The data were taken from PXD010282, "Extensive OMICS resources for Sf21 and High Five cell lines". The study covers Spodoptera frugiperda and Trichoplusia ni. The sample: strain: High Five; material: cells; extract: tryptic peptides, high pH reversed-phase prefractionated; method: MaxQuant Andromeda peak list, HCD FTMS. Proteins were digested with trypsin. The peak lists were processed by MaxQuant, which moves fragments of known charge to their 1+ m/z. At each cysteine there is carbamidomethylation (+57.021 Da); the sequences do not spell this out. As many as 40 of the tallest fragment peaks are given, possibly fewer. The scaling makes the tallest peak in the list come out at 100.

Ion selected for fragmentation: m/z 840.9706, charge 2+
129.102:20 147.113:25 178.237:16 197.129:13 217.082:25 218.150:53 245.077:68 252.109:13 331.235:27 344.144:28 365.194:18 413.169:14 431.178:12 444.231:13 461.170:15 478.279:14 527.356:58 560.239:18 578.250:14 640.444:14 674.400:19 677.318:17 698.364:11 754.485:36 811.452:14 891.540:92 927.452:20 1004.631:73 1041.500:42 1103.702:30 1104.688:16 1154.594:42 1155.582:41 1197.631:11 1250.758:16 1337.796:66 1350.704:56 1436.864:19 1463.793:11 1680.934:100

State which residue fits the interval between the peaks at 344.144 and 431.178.
The gap amounts to 87.034; the matching residue is serine (S) at residue mass 87.032.

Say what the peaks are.
147.113 → y1
218.150 → y2
331.235 → y3
527.356 → y5
640.444 → y6
754.485 → y7
891.540 → y8
1004.631 → y9
1103.702 → y10
1250.758 → y11
1337.796 → y12
1436.864 → y13
245.077 → b2
344.144 → b3
431.178 → b4
578.250 → b5
677.318 → b6
927.452 → b8
1041.500 → b9
1154.594 → b10
1350.704 → b12
1463.793 → b13
129.102 → y1-H2O
413.169 → b4-H2O
560.239 → b5-H2O
217.082 → a2
1680.934 → prec
197.129 → internal PV
252.109 → internal HN
365.194 → internal IHN
478.279 → internal IHNL

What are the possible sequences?
N[Deamidated]EVSFVIHNLPVIAK (confidence 0.98)

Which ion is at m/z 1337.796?
The peak at m/z 1337.796 is the ion y12, which here means the last 12 residues (SFVIHNLPVIAK), charge 1+.

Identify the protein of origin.
Inactive selenide, water dikinase-like protein (LOC118266429, A0A2H1V151, Spodoptera frugiperda), residues 309 to 323; it is shared, with other genes numbering 1.

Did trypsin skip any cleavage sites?
No missed sites.